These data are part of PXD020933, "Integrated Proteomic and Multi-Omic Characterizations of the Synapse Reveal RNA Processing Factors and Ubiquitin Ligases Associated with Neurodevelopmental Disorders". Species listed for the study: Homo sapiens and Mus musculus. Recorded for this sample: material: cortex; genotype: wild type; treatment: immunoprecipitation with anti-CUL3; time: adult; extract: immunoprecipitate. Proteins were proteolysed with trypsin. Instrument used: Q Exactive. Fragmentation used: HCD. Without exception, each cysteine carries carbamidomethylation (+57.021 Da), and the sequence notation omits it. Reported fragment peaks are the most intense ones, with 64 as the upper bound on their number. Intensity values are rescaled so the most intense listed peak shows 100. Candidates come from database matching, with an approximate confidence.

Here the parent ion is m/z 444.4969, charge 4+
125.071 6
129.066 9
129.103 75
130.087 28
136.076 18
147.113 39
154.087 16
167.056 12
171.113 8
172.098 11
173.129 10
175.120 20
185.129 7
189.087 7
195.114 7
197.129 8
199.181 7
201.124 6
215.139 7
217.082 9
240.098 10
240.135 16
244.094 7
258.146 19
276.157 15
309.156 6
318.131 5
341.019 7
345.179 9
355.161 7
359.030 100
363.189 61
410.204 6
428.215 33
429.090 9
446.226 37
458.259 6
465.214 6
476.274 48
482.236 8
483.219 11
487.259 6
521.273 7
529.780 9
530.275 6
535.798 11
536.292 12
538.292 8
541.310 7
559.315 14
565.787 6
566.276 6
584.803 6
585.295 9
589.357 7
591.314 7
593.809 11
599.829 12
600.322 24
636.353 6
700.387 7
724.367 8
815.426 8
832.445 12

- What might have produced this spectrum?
  KSETLQQKDQILSEK
Estimated probability: 99%
Runners-up: none in contention

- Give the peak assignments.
  129.10 y(1)-H2O; 130.09 y(1)-NH3; 147.11 y(1); 173.13 int(LS-CO); 189.09 int(SE-CO); 197.13 int(TL-H2O); 201.12 int(LS); 215.14 int(TL); 217.08 int(SE); 244.09 int(DQ); 258.15 y(2)-H2O; 276.16 y(2); 318.13 int(SET); 345.18 b(3); 363.19 y(3); 428.22 b(4)-H2O; 446.23 b(4); 458.26 y(4)-H2O; 476.27 y(4); 529.78 b(9)++; 535.80 y(9)-H2O++; 536.29 y(9)-NH3++; 559.32 b(5); 584.80 b(10)-H2O++; 585.30 b(10)-NH3++; 589.36 y(5); 593.81 b(10)++; 599.83 y(10)-H2O++; 600.32 y(10)-NH3++; 700.39 y(6)-NH3; 815.43 b(7); 832.45 y(7)

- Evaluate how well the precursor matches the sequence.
  The calculated m/z equals 444.4941; accordingly, the error equals +6.3 ppm.

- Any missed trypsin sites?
  It contains 2, located after K1 and K8.